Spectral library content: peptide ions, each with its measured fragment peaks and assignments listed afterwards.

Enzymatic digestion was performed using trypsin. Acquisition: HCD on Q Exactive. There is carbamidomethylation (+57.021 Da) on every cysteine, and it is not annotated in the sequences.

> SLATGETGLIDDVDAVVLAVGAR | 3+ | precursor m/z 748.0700
-----
158.092 / 36 y1-NH3
171.112 / 27 internal-GL
171.149 / 25 internal-VV-CO
173.092 / 26 internal-AT
173.128 / 174 a2
175.119 / 94 y1
185.165 / 58 internal-VL-CO
187.071 / 44 internal-GE
187.108 / 25 internal-DV-CO
199.144 / 104 internal-VV
201.123 / 178 b2
213.159 / 49 internal-VL
215.102 / 57 internal-DV
227.139 / 121
231.061 / 38 internal-DD
246.156 / 95 y2
272.160 / 123 b3
284.196 / 24 internal-GLI
286.140 / 67 internal-VDA
288.118 / 32 internal-TGE
303.177 / 320 y3
330.128 / 66 internal-DDV
340.222 / 106
344.144 / 53 internal-IDD
355.197 / 37 b4-H2O
373.208 / 87 b4
385.209 / 39 internal-VDAV
402.245 / 441 y4
412.218 / 31 b5-H2O
430.226 / 23 b5
445.156 / 146 internal-DDVD
456.254 / 23 y5-NH3
472.260 / 27
473.283 / 765 y5
516.193 / 47
541.262 / 78 b6-H2O
558.240 / 81
559.264 / 112
581.289 / 33
586.366 / 850 y6
615.299 / 47
624.296 / 25
629.274 / 27
630.302 / 39
636.818 / 45
642.307 / 60 b7-H2O
660.319 / 63 b7
676.330 / 25
681.315 / 35
685.333 / 47
685.434 / 1000 y7
685.823 / 29
694.331 / 49
699.329 / 61 b8-H2O
714.345 / 32
717.340 / 58 b8
718.375 / 42
720.844 / 39
728.350 / 59
729.851 / 103
743.385 / 35
779.383 / 73
784.504 / 317 y8
794.395 / 24
802.434 / 27 a9
805.419 / 34
812.412 / 162 b9-H2O
828.921 / 24
829.396 / 94
830.422 / 212 b9
855.540 / 185 y9
900.425 / 35
902.417 / 28
914.534 / 46
925.500 / 88 b10-H2O
928.522 / 23
943.507 / 144 b10
970.567 / 430 y10
973.441 / 25
991.476 / 36
1015.453 / 27
1025.570 / 28
1042.589 / 85
1058.535 / 31 b11
1069.644 / 31 y11
1116.501 / 28
1155.655 / 28
1173.560 / 155 b12
1184.661 / 32 y12
1187.534 / 44
1254.616 / 31 b13-H2O
1268.777 / 46
1272.634 / 35 b13
1299.688 / 101 y13
1387.657 / 95 b14
1412.763 / 37 y14
1440.684 / 68 b15-H2O
1458.692 / 151 b15
1539.745 / 29 b16-H2O
1557.759 / 38 b16
-----
Confidence: 0.99

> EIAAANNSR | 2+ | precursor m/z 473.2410
-----
70.066 / 185
70.257 / 26
72.081 / 117
74.060 / 26
78.150 / 38
84.045 / 46 E-H2O immonium
84.081 / 177
86.092 / 29
86.097 / 560 L/I immonium
87.056 / 34 N immonium
96.817 / 158
101.071 / 51
102.055 / 100 a1
110.071 / 49
112.087 / 42 R-NH3 immonium
115.087 / 211 internal-AA-CO
129.066 / 79
129.102 / 342
130.086 / 84
131.082 / 468
136.076 / 42
141.102 / 31
143.082 / 196 internal-AA
147.112 / 216
157.133 / 41 internal-IA-CO
158.092 / 29 y1-NH3
159.076 / 288
166.113 / 98
169.096 / 40
173.128 / 42
175.119 / 556 y1
185.129 / 29 internal-IA
186.124 / 27
197.128 / 385
200.138 / 24
201.123 / 37
204.134 / 39
213.086 / 36
215.118 / 26
215.139 / 1000 a2
218.149 / 27
223.107 / 24
225.123 / 84 b2-H2O
228.135 / 34
229.116 / 24
234.145 / 23
240.134 / 48
242.149 / 87
242.187 / 25
243.133 / 234 b2
244.165 / 91
246.180 / 37
260.196 / 332
262.150 / 36 y2
268.165 / 74
271.176 / 23
272.135 / 47 y5-H2O++
272.165 / 42
274.187 / 84
281.140 / 36 y5++
289.186 / 30
296.160 / 456 b3-H2O
313.210 / 40
314.168 / 30 b3
316.658 / 25 y6++
327.202 / 26 internal-IAAA
331.219 / 319
367.197 / 110 b4-H2O
375.176 / 30
376.197 / 34 y3
377.186 / 24
386.208 / 48
394.720 / 118
400.218 / 27
422.225 / 26
425.716 / 165
437.749 / 31
439.238 / 26
451.748 / 26
456.256 / 132
458.224 / 24
465.242 / 95
486.628 / 23
490.237 / 417 y4
491.234 / 36
530.267 / 50
537.251 / 28
544.245 / 29 y5-NH3
561.272 / 772 y5
616.297 / 36
618.344 / 33
632.309 / 468 y6
658.331 / 49
672.319 / 29
689.378 / 92
703.348 / 958 y7
771.407 / 33
772.396 / 25
787.342 / 122
818.401 / 27
-----
Confidence: 0.99

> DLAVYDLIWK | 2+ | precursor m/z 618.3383
-----
86.097 / 348 L/I immonium
87.056 / 13
88.040 / 15 a1
93.051 / 19
96.819 / 52
101.071 / 32
102.055 / 24
111.951 / 12
120.081 / 86
127.087 / 13
129.102 / 55 y1-H2O
130.086 / 29 y1-NH3
132.081 / 11
136.076 / 58 Y immonium
141.102 / 24
143.118 / 137 internal-AV-CO
147.113 / 59 y1
155.081 / 16
156.102 / 16
157.134 / 23 internal-LA-CO
159.076 / 17
159.092 / 25 W immonium
169.097 / 13
171.112 / 59 internal-AV
173.092 / 14
173.129 / 26
175.119 / 54
177.102 / 44
183.113 / 44
183.149 / 13
184.096 / 12
185.128 / 24 internal-LA
185.165 / 15
186.088 / 12
199.180 / 15 internal-LI-CO
201.123 / 1000 a2
211.143 / 14
213.087 / 13
213.160 / 12
227.175 / 16 internal-LI
228.133 / 11
229.118 / 670 b2
243.133 / 12
244.092 / 11
254.150 / 11
255.133 / 24
261.156 / 11
279.097 / 16 internal-YD
282.146 / 11 b3-H2O
285.155 / 12
300.155 / 487 b3
315.179 / 13 y2-H2O
316.166 / 21 y2-NH3
333.191 / 279 y2
342.202 / 24 internal-DLI
355.262 / 13
359.170 / 16
371.228 / 18 a4
378.164 / 34 internal-VYD
392.182 / 79 internal-YDL
399.223 / 52 b4
446.276 / 61 y3
449.202 / 30 internal-AVYD
477.273 / 20
491.252 / 36 internal-VYDL
492.247 / 14
495.277 / 12 y8-H2O++
505.266 / 46 internal-YDLI
534.291 / 17 a5
550.246 / 22
553.272 / 28
559.362 / 63 y4
560.305 / 14
562.285 / 80 b5
578.255 / 15
604.328 / 15
649.314 / 23
674.389 / 79 y5
675.378 / 60
688.368 / 14
690.865 / 12
691.354 / 19
753.385 / 12
772.367 / 14
778.395 / 14
780.349 / 18
790.402 / 18 b7
837.448 / 394 y6
853.424 / 15
861.430 / 13
922.427 / 11
936.516 / 193 y7
1007.553 / 235 y8
-----
Confidence: 0.99